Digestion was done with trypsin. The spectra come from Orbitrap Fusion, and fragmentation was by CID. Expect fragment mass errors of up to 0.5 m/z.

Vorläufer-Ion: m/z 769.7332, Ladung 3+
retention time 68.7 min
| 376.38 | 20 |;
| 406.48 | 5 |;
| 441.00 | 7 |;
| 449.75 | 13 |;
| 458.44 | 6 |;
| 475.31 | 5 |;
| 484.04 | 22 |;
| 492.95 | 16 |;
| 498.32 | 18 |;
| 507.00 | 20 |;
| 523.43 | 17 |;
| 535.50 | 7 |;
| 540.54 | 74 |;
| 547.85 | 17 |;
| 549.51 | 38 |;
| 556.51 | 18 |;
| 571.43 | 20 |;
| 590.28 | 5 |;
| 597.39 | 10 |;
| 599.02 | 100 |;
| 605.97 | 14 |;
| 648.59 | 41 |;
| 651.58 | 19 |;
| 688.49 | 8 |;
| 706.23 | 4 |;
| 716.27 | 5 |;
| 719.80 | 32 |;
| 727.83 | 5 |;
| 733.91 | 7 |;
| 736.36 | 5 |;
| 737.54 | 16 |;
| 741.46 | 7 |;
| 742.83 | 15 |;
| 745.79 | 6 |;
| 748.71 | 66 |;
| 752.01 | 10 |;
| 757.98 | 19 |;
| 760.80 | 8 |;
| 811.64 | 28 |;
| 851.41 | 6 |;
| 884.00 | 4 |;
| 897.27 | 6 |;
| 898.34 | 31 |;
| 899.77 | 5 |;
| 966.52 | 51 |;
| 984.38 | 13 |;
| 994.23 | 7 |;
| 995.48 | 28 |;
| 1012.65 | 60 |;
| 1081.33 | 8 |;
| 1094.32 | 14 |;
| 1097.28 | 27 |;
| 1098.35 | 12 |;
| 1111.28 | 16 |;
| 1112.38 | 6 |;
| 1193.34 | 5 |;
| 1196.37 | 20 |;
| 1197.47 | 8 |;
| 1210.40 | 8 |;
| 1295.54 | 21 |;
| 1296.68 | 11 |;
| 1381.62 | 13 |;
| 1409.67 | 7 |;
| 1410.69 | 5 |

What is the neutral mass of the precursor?
By the relation M = (m/z − 1.00728) × 3, M is 2306.178 Da.

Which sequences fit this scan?
[+229.1629]-NLNPNDSIVVNSC[+57.0215]QM[+15.9949]K[+229.1629] (prob. 99%)

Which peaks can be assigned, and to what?
376.38 is y1, 406.48 is y4++, 492.95 is b7++, 507.00 is y6++, 523.43 is y2, 540.54 is b8-H2O++, 549.51 is b8++, 556.51 is y7++, 571.43 is b3, 599.02 is b9++, 605.97 is y8++, 648.59 is b10++, 651.58 is y3, 706.23 is y10++, 748.71 is b12++, 811.64 is y4 or y12-H2O++, 884.00 is b14-H2O++, 898.34 is y5, 966.52 is b15++, 984.38 is b7, 995.48 is y6-NH3, 1012.65 is y6, 1409.67 is b11

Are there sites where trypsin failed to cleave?
Missed sites: 0.

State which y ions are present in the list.
y1, y2, y3, y4, y5, y6, y7, y8 and y10.

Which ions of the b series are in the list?
b3, b7, b8, b9, b10, b11, b12 and b15.

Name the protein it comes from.
General transcription factor 3C polypeptide 1 (GTF3C1, Q12789), residues 1661 to 1676.